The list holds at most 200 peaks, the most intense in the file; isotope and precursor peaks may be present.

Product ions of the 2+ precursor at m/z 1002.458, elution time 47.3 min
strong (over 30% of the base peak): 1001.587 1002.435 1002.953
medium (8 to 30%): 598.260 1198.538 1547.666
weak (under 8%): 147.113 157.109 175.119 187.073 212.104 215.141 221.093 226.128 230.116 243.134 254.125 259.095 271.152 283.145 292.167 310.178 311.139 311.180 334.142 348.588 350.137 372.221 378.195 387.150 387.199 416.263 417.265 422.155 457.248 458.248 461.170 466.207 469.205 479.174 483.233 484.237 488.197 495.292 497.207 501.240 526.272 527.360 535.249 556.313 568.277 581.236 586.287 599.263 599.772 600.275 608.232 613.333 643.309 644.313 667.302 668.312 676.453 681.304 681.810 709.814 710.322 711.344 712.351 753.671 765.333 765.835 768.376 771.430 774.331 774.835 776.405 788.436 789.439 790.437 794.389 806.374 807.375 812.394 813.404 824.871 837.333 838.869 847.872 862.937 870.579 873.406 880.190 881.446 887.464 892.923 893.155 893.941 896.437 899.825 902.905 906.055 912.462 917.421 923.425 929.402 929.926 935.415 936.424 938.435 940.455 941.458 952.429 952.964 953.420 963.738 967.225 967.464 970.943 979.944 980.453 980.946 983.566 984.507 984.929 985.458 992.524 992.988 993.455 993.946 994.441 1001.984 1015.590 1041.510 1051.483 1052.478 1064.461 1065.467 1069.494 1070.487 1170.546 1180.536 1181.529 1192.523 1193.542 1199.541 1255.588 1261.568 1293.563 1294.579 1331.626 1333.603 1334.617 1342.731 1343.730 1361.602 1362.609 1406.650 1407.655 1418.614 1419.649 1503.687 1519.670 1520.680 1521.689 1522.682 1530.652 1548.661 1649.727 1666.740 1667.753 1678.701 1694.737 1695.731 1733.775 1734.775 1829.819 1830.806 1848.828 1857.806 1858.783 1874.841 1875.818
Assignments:
m/z 147.113: y1
m/z 310.178: y2
m/z 457.248: y3
m/z 586.287: y4
m/z 643.309: y5
m/z 806.374: y6
m/z 935.415: y7
m/z 1064.461: y8
m/z 1192.523: y9
m/z 1293.563: y10
m/z 1406.650: y11
m/z 1521.689: y12
m/z 1733.775: y14
m/z 271.152: b2
m/z 483.233: b4
m/z 598.260: b5
m/z 711.344: b6
m/z 812.394: b7
m/z 940.455: b8
m/z 1069.494: b9
m/z 535.249: b9(2+)
m/z 1198.538: b10
m/z 599.772: b10(2+)
m/z 1361.602: b11
m/z 681.304: b11(2+)
m/z 1418.614: b12
m/z 709.814: b12(2+)
m/z 1547.666: b13
m/z 774.331: b13(2+)
m/z 1694.737: b14
m/z 847.872: b14(2+)
m/z 1857.806: b15
m/z 929.402: b15(2+)
m/z 292.167: y2-H2O
m/z 568.277: y4-H2O
m/z 254.125: b2-NH3
m/z 466.207: b4-NH3
m/z 581.236: b5-NH3
m/z 794.389: b7-H2O
m/z 923.425: b8-NH3
m/z 1051.483: b9-H2O
m/z 1052.478: b9-NH3
m/z 1180.536: b10-H2O
m/z 1530.652: b13-NH3
m/z 765.333: b13-H2O(2+)
m/z 838.869: b14-H2O(2+)
m/z 912.462: a8
m/z 1170.546: a10
m/z 1333.603: a11
m/z 1519.670: a13
m/z 1666.740: a14
m/z 993.455: p-H2O(2+)
m/z 993.946: p-NH3(2+)
m/z 187.073: GE internal
m/z 212.104: NP internal
m/z 215.141: IT internal
m/z 221.093: YG internal
m/z 230.116: TQ internal
m/z 259.095: EE internal
m/z 283.145: FY-CO internal
m/z 311.139: FY internal
m/z 334.142: GEF internal
m/z 350.137: EYG internal
m/z 387.150: QEE internal
m/z 422.155: EEY internal
m/z 488.197: TQEE internal
m/z 497.207: YGEF internal
m/z 311.180: y2 isotope
m/z 458.248: y3 isotope
m/z 484.237: b4 isotope
m/z 599.263: b5 isotope
m/z 600.275: b10(2+) isotope
m/z 644.313: y5 isotope
m/z 681.810: b11(2+) isotope
m/z 710.322: b12(2+) isotope
m/z 712.351: b6 isotope
m/z 765.835: b13-H2O(2+) isotope
m/z 774.835: b13(2+) isotope
m/z 807.375: y6 isotope
m/z 813.404: b7 isotope
m/z 936.424: y7 isotope
m/z 941.458: b8 isotope
m/z 994.441: p-NH3(2+) isotope
m/z 1065.467: y8 isotope
m/z 1181.529: b10-H2O isotope
m/z 1199.541: b10 isotope
m/z 1334.617: a11 isotope
m/z 1362.609: b11 isotope
m/z 1407.655: y11 isotope
m/z 1520.680: a13 isotope
m/z 1522.682: y12 isotope
m/z 1548.661: b13 isotope
m/z 1667.753: a14 isotope
m/z 1695.731: b14 isotope
m/z 1734.775: y14 isotope
Assignment: RNPDDITQEEYGEFYK
Match probability: 99%
Elemental formula: C88H126N22O32
Backbone bonds with an ion: 13 of 15
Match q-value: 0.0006
Cleavage: one end was not made by the enzyme
Stretches of unproven order: R1-N2, P3-D4

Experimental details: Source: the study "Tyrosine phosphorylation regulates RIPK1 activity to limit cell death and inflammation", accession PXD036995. Sample: Homo sapiens. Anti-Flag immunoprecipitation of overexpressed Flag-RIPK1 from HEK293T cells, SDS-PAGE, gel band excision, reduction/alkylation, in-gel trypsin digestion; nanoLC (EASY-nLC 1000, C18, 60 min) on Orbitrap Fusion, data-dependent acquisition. Sample conditions: strain: HEK293T; material: cells; genotype: overexpression of Flag-tagged human RIPK1; treatment: anti-Flag pull-down of Flag-RIPK1; extract: anti-Flag immunoprecipitate, in-gel tryptic digest. The sample was digested using trypsin. Fragmentation was carried out by HCD, with Orbitrap Fusion as the instrument.